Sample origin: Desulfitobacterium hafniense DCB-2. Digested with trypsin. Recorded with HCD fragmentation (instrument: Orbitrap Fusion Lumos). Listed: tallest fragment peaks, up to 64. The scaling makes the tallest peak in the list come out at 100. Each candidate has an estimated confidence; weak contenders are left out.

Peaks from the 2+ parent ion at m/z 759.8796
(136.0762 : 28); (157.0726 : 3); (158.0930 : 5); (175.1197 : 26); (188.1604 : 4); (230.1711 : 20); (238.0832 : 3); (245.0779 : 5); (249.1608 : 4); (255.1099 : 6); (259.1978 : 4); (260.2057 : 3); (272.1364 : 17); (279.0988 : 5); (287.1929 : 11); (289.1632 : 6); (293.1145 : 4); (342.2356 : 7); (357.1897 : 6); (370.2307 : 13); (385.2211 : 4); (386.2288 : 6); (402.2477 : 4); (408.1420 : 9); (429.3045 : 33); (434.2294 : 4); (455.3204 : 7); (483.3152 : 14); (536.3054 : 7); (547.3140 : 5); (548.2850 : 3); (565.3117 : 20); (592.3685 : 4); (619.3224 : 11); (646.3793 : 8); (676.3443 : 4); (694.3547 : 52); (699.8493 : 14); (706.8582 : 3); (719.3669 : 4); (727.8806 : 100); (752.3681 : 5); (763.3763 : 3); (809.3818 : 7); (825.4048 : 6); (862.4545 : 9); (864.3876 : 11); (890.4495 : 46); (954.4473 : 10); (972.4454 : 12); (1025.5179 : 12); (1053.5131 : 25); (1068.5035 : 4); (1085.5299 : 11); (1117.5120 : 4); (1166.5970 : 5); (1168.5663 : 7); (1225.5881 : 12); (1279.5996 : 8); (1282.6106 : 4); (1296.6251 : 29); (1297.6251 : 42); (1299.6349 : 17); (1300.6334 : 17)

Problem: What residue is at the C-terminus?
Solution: Arginine, written R.

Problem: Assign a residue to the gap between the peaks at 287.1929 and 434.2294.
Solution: The separation is 147.0365, consistent with methionine (M) with oxidation at residue mass 147.0354.

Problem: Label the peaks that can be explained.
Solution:
y1 +R	175.1197
y2 +N	289.1632
y3 +I	402.2477
y4 +Y	565.3117
y5 +E	694.3547
y6 +D	809.3818
y7 +Y	972.4454
y8 +I	1085.5299
b1 +(tmt)-G	287.1929
b2 +M(ox)	434.2294
b3 +I	547.3140
b5 +YD	825.4048
b6 +E	954.4473
b7 +Y	1117.5120
y1-NH3	158.0930
y2-NH3	272.1364
y3-NH3	385.2211
y4-NH3	548.2850
y5-H2O	676.3443
y8-NH3	1068.5035
y9-CH4SO	1168.5663
b2-CH4SO	370.2307
b3-CH4SO	483.3152
b4-CH4SO	646.3793
b6-CH4SO	890.4495
b7-CH4SO	1053.5131
b8-CH4SO	1166.5970
a1	259.1978
parent-CH4SO(2+)	727.8806
int(YDE)	408.1420
imm Y	136.0762
intact tag	230.1711

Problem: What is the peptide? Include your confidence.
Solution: (tmt)-GM(ox)IYDEYINR
Reliability: very strong
Lower-ranked matches: n/a

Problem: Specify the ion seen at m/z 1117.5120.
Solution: m/z 1117.5120 is assigned as b7, that is, the first 7 residues (GMIYDEY), charge 1+.

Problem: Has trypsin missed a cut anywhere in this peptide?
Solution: No site was missed.